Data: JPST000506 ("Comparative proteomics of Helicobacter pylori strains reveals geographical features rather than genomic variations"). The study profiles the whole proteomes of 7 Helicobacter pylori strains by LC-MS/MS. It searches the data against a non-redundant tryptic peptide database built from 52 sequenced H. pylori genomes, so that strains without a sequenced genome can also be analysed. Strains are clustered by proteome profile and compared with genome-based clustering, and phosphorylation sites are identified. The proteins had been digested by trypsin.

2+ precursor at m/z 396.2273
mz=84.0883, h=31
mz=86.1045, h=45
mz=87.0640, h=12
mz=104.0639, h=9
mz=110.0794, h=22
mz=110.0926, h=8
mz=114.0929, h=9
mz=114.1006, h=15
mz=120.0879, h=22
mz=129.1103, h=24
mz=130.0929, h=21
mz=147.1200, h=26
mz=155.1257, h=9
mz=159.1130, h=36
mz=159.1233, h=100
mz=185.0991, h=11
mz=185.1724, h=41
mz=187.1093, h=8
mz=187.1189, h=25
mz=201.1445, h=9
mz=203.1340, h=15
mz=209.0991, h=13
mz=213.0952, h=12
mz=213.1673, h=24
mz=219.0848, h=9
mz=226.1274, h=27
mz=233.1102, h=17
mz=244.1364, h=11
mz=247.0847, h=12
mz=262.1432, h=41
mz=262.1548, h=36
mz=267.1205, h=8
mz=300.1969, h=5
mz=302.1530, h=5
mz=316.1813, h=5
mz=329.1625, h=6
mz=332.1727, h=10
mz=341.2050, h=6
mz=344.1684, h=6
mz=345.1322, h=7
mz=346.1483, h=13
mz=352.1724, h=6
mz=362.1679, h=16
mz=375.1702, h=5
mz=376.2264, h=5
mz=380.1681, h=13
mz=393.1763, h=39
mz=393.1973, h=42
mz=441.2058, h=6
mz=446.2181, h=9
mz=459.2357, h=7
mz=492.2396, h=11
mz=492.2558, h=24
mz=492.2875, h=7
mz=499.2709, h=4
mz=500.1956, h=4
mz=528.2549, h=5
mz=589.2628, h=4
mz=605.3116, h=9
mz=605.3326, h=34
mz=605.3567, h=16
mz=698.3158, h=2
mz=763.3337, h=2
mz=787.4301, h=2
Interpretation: SVLVMDK (prob. 95%)
Calculated mass: 790.4259 Da; Precursor error: +17.9 ppm; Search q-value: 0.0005; Neutral mass: 790.440 Da
Interpreted peaks:
y2: 262.1432
y3: 393.1763
a2: 159.1130
y5: 605.3326
y4: 492.2558
y2-H2O: 244.1364
b2: 187.1093
y3-H2O: 375.1702
b3: 300.1969